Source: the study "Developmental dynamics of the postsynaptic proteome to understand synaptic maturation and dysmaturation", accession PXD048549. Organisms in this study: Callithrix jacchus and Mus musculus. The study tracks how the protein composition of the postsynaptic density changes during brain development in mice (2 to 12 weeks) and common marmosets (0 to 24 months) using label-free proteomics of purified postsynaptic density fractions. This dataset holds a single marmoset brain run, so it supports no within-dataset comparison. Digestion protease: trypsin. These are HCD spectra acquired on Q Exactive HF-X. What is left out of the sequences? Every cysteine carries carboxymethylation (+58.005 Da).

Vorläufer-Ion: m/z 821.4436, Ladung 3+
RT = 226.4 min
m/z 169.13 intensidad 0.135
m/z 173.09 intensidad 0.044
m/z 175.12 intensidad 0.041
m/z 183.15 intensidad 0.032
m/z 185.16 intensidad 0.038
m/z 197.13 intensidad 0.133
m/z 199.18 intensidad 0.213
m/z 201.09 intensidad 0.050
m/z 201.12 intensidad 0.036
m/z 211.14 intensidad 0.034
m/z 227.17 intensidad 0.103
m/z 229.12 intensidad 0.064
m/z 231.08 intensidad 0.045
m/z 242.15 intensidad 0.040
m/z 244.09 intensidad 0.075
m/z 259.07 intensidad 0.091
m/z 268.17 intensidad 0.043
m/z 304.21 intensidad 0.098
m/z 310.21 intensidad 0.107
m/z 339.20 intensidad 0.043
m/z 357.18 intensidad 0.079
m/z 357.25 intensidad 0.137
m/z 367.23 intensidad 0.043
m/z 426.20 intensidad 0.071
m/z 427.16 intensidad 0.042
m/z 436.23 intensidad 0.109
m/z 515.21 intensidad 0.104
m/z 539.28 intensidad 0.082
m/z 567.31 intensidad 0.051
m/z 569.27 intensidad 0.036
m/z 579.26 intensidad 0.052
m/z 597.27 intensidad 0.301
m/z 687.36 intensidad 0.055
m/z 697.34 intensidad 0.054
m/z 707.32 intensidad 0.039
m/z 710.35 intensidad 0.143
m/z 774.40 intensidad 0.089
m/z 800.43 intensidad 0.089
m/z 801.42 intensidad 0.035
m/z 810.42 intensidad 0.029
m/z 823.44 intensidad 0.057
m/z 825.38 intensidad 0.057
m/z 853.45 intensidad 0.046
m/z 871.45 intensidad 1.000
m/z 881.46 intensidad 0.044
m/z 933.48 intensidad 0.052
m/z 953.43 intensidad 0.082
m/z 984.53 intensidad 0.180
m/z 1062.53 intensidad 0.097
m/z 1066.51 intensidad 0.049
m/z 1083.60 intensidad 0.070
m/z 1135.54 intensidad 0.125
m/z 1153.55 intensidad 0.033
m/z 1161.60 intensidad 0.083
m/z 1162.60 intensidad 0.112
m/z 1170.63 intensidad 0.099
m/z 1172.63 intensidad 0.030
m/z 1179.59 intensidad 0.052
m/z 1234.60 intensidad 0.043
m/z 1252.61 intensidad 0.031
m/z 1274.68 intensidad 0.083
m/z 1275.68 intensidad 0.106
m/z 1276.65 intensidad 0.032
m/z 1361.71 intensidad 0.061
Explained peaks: 357.25 (y3 +PLK); 687.36 (y6 +SNE); 774.40 (y7 +S); 871.45 (y8 +P); 436.23 (y8^2); 984.53 (y9 +I); 1083.60 (y10 +V); 1170.63 (y11 +S); 227.17 (b2 +LI); 710.35 (b7); 823.44 (b8 +I); 1179.59 (b11 +IDQ); 853.45 (y8-H2O); 1161.60 (b11-H2O); 1274.68 (b12-H2O); 1361.71 (b13-H2O); 199.18 (a2); 183.15 (internal IP-CO); 201.12 (internal LS); 211.14 (internal IP); 229.12 (internal ID); 231.08 (internal PC-CO); 242.15 (internal QL); 244.09 (internal DQ); 259.07 (internal PC); 310.21 (internal VIP); 339.20 (internal PAGI); 357.18 (internal IDQ); 427.16 (internal PCPA); 515.21 (internal PSSNE); 567.31 (internal PAGIID); 597.27 (internal PCPAGI); 1162.60 (b11-H2O isotope); 1275.68 (b12-H2O isotope)
What it could be:
#1 LIPCPAGIIDQLSVIPSSNEPLK (very high, 99%)
Modified residues: only the fixed ones; Precursor error: -2.0 ppm; Intensity explained: 69%; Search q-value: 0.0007; Organism: Callithrix jacchus; Measured neutral mass: 2461.309 Da; Residues whose order the peaks leave open: P3-G7, I9-Q11, S18-E20, P21-K23